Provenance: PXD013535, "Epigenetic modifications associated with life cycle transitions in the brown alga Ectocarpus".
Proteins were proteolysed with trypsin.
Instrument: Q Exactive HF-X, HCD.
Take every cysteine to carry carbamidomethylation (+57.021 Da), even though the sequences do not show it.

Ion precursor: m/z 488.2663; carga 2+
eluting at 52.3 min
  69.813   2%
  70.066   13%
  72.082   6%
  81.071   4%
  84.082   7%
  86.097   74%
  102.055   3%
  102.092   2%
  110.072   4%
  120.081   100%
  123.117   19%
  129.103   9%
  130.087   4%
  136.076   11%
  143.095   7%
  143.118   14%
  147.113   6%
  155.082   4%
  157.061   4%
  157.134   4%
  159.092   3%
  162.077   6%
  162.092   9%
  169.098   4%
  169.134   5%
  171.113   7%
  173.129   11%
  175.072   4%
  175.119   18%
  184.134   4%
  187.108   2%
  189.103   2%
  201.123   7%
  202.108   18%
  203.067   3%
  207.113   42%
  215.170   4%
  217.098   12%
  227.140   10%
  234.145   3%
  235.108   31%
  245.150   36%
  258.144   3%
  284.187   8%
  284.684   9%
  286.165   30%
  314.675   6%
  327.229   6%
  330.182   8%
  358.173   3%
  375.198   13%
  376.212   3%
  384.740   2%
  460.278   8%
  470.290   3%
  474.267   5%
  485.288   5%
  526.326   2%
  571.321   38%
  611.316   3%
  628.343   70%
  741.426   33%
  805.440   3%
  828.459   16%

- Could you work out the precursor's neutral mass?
  That works out to 974.518 Da: (m/z − 1.00728) × 2.

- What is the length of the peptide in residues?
  Peptide length = 9 residues.

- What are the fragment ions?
  immonium P 70.07
immonium V 72.08
immonium L/I 86.10
immonium E 102.06
immonium F 120.08
internal LG-CO 143.12
internal GP 155.08
internal LG 171.11
internal SL-CO 173.13
y1+ 175.12
internal SL 201.12
a2+ 207.11
b2-H2O+ 217.10
b2+ 235.11
internal SLG 258.14
y5++ 286.17
y6++ 314.68
b3-H2O+ 330.18
y3-NH3+ 358.17
y3+ 375.20
y4+ 474.27
y5+ 571.32
y6-NH3+ 611.32
y6+ 628.34
y7+ 741.43
y8+ 828.46

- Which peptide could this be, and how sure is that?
  FSLGPVAER
Reliability: 0.99

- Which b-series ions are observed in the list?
  b2.